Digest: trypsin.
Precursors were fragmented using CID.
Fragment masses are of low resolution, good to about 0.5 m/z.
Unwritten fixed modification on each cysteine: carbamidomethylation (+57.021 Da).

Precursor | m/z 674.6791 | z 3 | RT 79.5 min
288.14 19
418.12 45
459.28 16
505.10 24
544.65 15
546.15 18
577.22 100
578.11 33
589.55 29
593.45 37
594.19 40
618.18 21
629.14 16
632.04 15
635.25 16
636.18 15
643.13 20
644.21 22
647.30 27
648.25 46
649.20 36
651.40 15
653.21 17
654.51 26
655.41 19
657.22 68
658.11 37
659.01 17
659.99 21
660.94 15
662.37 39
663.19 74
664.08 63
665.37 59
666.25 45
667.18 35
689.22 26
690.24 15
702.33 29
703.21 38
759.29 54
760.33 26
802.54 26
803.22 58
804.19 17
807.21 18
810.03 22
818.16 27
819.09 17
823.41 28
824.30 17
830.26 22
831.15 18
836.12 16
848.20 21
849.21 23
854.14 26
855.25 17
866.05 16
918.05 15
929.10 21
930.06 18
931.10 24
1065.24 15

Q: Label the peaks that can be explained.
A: [(418.12, "y(4)"), (459.28, "y(9)^2 or b(8)^2"), (505.10, "y(5)"), (618.18, "y(6)"), (689.22, "y(7)"), (690.24, "y(7) M+1"), (703.21, "b(13)^2"), (759.29, "b(14)^2"), (803.22, "b(15)^2"), (818.16, "y(8)"), (819.09, "y(8) M+1")]

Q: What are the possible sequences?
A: HGSDM(+15.99)FLLSTVEALSGTIK
Reliability: 0.98

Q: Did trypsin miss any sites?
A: No missed sites.

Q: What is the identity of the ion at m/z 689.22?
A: The peak at m/z 689.22 belongs to y(7), i.e. the last 7 residues (ALSGTIK), charge 1+.